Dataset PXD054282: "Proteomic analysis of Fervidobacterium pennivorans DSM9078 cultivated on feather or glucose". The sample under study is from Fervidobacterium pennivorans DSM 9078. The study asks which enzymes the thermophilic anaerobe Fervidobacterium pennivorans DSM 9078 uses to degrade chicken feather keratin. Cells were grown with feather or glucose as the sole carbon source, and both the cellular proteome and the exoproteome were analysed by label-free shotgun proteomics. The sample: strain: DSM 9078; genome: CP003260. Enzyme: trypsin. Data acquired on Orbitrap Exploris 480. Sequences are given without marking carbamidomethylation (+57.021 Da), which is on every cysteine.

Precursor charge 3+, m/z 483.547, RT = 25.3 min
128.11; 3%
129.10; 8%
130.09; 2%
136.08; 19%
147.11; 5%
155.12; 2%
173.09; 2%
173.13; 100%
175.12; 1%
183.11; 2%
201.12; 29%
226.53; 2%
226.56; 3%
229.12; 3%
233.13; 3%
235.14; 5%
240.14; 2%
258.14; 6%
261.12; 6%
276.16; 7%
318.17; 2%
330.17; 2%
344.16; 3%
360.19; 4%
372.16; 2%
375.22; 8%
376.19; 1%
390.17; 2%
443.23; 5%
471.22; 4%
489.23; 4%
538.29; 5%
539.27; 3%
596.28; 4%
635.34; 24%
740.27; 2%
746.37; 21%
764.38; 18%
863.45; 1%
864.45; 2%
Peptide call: YYHEM[+15.9949]IGYNSR
Chance of being right: 0.90
Lower-ranked matches: nothing close
Mods: oxidation on M5
Chemical formula: C64H89N17O20S
Theoretical neutral mass: 1447.6190 Da
Share of listed intensity explained: 10%
From protein: PLP-dependent enzyme possibly involved in cell wall biogenesis (Ferpe_0596, H9UB33)
Measured neutral mass: 1447.619 Da
Order not fixed by the main ion series: Y1-M5, G7-Y8, N9-S10
Assigned peaks:
y1	175.12
y3	376.19
y5	596.28
b5	740.27
y4-H2O++	261.12
immonium Y	136.08
Probably mixed in: TVEPYVEK (2+), giving y1 147.11, b2 201.12, y2 276.16, b3 330.17, y3 375.22, y4 538.29, y5 635.34, y6 764.38